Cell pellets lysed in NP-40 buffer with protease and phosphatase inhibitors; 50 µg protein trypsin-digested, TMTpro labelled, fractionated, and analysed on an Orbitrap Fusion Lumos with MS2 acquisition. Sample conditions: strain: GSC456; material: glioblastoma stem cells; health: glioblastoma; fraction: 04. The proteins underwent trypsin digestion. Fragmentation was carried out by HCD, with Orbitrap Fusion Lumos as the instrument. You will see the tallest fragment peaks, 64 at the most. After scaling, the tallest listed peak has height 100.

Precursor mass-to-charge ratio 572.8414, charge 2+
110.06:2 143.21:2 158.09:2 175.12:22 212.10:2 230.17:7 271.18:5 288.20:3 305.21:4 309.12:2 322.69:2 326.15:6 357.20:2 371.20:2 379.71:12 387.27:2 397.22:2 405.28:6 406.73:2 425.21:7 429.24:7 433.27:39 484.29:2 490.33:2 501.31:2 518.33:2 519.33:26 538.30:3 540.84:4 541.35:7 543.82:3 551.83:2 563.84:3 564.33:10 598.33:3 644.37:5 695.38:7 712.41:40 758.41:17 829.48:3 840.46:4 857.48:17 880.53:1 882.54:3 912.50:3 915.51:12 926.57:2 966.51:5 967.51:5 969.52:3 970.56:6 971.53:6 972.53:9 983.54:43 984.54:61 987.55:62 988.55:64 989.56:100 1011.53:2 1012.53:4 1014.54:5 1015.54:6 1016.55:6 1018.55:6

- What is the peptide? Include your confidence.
  [+304.2071]-QPNNVIR
Match probability: 99%

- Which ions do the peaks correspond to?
  y1-17 at 158.09, y1 at 175.12, y2-17 at 271.18, y2 at 288.20, cleaved tag at 305.21, internal PNN at 326.15, y3 at 387.27, a1 at 405.28, internal PNNV at 425.21, b1 at 433.27, y4-17 at 484.29, y4 at 501.31, internal PNNVI at 538.30, precursor-18^2 at 563.84, precursor-17^2 at 564.33, y5-17 at 598.33, b3 at 644.37, y6-17 at 695.38, y6 at 712.41, b4 at 758.41, a5 at 829.48, b5 at 857.48, b6 at 970.56

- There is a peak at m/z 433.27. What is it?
  The peak at m/z 433.27 is assigned to b1, which represents the first residue (Q), charge 1+.